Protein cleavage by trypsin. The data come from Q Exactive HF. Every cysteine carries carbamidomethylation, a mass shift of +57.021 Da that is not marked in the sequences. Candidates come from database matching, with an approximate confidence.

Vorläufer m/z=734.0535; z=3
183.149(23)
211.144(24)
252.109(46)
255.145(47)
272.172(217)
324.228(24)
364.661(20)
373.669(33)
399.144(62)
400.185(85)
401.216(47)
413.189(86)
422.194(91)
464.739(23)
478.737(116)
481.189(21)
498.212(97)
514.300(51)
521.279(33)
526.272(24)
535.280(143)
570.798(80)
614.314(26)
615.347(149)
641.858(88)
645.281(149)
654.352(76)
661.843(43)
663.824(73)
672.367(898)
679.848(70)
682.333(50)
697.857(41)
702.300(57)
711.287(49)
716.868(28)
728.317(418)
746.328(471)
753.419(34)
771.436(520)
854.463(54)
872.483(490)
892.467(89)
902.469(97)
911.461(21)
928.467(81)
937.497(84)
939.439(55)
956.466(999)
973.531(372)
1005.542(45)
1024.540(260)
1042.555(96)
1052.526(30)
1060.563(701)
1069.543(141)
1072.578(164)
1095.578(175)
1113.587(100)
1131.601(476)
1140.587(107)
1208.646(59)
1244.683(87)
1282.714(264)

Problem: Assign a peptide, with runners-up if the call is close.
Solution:
- NHM(+15.99)VFTPLLASTTVGTLEPR (firm)

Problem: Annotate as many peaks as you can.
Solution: 183.149 = internal PL-28 | 211.144 = internal PL | 252.109 = b2 | 255.145 = y2-17 | 272.172 = y2 | 324.228 = internal PLL | 364.661 = b6-18^2 | 373.669 = b6^2 | 399.144 = b3 | 401.216 = y3 | 413.189 = b7-18^2 | 422.194 = b7^2 | 478.737 = b8^2 | 481.189 = b4-17 | 498.212 = b4 | 514.300 = y4 | 526.272 = b9-18^2 | 535.280 = b9^2 | 570.798 = b10^2 | 614.314 = b11^2 | 615.347 = y5 | 645.281 = b5 | 654.352 = y6-18 | 672.367 = y6 | 682.333 = b6-64 | 728.317 = b6-18 | 746.328 = b6 | 753.419 = y7-18 | 771.436 = y7 | 872.483 = y8 | 892.467 = b8-64 | 928.467 = a8 | 939.439 = b8-17 | 956.466 = b8 | 973.531 = y9 | 1042.555 = y10-18 | 1052.526 = b9-17 | 1060.563 = y10 | 1069.543 = b9 | 1113.587 = y11-18 | 1131.601 = y11 | 1140.587 = b10 | 1244.683 = y12

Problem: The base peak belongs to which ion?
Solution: m/z 956.466 is labelled b8, which refers to the first 8 residues (NHMVFTPL), charge 1+.

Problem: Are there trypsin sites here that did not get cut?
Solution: There are none.

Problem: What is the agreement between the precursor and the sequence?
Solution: The theoretical value, m/z 734.0525, yields a relative error of +1.3 ppm.